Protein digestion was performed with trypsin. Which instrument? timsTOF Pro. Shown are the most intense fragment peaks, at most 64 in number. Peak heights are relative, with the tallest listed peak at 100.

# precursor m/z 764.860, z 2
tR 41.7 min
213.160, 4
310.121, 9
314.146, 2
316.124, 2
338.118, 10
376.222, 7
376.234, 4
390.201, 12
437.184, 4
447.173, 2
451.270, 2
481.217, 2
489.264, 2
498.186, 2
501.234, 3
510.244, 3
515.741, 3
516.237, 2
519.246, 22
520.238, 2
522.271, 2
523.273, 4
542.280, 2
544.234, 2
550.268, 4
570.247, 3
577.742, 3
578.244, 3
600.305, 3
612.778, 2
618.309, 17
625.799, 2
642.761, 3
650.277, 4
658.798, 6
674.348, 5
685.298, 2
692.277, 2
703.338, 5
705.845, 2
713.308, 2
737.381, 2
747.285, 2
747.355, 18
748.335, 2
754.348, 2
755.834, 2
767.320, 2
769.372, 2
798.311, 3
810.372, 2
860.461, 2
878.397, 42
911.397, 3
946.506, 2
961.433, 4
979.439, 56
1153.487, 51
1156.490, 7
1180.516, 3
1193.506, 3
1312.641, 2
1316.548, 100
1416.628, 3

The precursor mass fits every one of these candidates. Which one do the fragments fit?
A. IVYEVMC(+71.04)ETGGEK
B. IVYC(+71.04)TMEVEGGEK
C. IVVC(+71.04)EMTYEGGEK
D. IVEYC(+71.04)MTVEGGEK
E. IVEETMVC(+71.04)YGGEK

Select B (IVYC(+71.04)TMEVEGGEK).

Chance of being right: 99%
Identified fragments: 390.201 is y4; 519.246 is y5; 618.309 is y6; 747.355 is y7; 878.397 is y8; 979.439 is y9; 1153.487 is y10; 1316.548 is y11; 213.160 is b2; 376.222 is b3; 550.268 is b4; 911.397 is b7; 501.234 is y5-H2O; 600.305 is y6-H2O; 961.433 is y9-H2O; 481.217 is y9-H2O^2; 522.271 is a4; 310.121 is int YC(+71.04)-CO; 338.118 is int YC(+71.04); 437.184 is int VYC(+71.04)